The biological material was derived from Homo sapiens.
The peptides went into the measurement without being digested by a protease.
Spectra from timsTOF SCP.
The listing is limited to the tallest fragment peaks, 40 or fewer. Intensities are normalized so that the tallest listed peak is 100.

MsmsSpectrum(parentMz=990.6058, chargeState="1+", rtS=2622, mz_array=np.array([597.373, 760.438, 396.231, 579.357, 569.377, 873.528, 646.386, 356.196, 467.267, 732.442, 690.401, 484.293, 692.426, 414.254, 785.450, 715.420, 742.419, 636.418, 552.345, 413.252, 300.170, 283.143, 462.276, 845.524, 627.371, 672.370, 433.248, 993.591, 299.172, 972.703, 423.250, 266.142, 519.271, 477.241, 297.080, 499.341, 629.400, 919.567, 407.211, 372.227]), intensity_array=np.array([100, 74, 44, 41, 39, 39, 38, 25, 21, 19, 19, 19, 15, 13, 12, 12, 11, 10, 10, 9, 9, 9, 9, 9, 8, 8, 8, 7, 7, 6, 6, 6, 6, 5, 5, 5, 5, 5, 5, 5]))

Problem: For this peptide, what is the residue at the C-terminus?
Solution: V, that is, valine.

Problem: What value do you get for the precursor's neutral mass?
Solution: Applying (m/z − 1.00728) × 1 yields 989.599 Da.

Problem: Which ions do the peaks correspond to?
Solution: 692.426 y6; 919.567 y8 +LN; 299.172 b3 +ALN; 356.196 b4 +G; 484.293 b5 +K; 597.373 b6 +L; 760.438 b7 +Y; 873.528 b8 +I; 467.267 b5-NH3; 579.357 b6-H2O; 742.419 b7-H2O; 569.377 a6; 732.442 a7; 845.524 a8; 300.170 internal NGK; 413.252 internal LNGK; 462.276 internal GKLY

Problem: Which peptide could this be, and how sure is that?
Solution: {"ALNGKLYIV": "99%"}